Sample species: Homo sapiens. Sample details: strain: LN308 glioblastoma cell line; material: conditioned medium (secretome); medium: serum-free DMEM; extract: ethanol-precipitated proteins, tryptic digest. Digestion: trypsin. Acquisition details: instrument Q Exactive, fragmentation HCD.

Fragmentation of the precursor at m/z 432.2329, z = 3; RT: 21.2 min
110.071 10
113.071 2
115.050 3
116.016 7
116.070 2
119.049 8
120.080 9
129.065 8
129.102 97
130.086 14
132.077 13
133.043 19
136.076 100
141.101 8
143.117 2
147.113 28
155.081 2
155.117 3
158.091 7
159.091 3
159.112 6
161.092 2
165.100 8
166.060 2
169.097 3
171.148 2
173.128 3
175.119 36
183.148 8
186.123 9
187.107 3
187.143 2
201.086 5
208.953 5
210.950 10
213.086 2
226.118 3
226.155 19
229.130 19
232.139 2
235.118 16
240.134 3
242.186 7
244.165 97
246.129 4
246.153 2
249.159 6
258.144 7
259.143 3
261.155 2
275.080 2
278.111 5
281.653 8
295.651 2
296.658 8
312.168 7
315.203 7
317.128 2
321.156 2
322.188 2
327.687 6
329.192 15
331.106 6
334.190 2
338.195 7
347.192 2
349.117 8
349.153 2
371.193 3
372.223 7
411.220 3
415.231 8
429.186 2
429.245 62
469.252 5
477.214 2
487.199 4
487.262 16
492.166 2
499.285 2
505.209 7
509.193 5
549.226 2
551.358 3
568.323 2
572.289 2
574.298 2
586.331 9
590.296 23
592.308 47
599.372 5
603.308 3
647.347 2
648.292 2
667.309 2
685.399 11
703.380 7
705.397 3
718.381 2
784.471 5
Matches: {"LKSTC[+57.0215]IYGGAPK": "almost certain"}
Formula: C57H95N15O17S
Calculated monoisotopic mass: 1293.6751 Da
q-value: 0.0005
Identified fragments: int GG at 115.050; int GA at 129.065; y1-H2O at 129.102; y1-NH3 at 130.086; imm C(cam) at 133.043; imm Y at 136.076; int AP-CO at 141.101; y1 at 147.113; int AP at 169.097; int GAP at 226.118; y2-H2O at 226.155; b2 at 242.186; y2 at 244.165; int YGG at 278.111; b5^2+ at 295.651; y6^2+ at 296.658; y3 at 315.203; int STC[+57.0215]-H2O at 331.106; int STC[+57.0215] at 349.117; int YGGA at 349.153; y4 at 372.223; y5 at 429.245; int KSTC[+57.0215] at 477.214; b5-H2O at 572.289; b5 at 590.296; y6 at 592.308; b6 at 703.380; y7 at 705.397